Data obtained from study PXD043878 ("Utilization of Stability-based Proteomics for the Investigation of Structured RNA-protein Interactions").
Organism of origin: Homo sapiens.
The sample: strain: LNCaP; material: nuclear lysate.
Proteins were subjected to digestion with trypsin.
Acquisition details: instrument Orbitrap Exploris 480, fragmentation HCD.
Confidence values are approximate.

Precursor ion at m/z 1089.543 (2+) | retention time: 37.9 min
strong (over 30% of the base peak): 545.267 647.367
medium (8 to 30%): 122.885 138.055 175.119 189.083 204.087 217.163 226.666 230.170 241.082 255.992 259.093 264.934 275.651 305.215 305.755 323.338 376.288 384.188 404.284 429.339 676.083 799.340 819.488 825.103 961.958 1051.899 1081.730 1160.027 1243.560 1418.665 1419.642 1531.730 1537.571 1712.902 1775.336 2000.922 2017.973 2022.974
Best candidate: (+304.21)-VQDLSAGGQGSLTDSGPER
Confidence in the match: good
Mods: a TMTpro tag on the N-terminus; Chemical formula: C83[13C]7H149N25[15N]2O35; Theoretical neutral mass: 2177.0885 Da; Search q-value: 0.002; Organism: Homo sapiens
Matched peaks: y1 at 175.119, y5 at 545.267, y15 at 1418.665, y16 at 1531.730, b1 at 404.284, b3 at 647.367, y3-17 at 384.188, y13-17 at 1243.560, a1 at 376.288, whole tag at 305.215